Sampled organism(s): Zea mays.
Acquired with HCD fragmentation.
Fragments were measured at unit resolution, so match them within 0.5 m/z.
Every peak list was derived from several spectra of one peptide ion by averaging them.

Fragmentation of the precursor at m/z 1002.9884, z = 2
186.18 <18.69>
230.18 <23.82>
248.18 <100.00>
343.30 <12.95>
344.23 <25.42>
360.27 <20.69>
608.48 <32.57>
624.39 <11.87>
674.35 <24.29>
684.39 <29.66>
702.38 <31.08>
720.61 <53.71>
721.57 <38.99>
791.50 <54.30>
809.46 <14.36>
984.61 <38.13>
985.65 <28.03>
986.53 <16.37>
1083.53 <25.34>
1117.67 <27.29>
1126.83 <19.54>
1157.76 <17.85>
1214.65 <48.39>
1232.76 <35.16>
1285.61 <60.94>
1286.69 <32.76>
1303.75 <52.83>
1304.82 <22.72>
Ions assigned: 230.18 = y2-H2O+, 248.18 = y2+, 674.35 = a6+, 684.39 = b6-H2O+, 702.38 = b6+, 720.61 = y6+, 791.50 = y7+, 1083.53 = b10-H2O+, 1117.67 = y10+, 1214.65 = b11+, 1232.76 = y11+, 1285.61 = b12+, 1286.69 = b12+ iso1, 1303.75 = y12+, 1304.82 = y12+ iso1
Possible identities:
1) EYNASHADNVIAIMLDTK, 90%
PTMs: none
Monoisotopic mass: 2003.9622 Da
Intensity explained: 68%
Cleavages seen: 6 of 17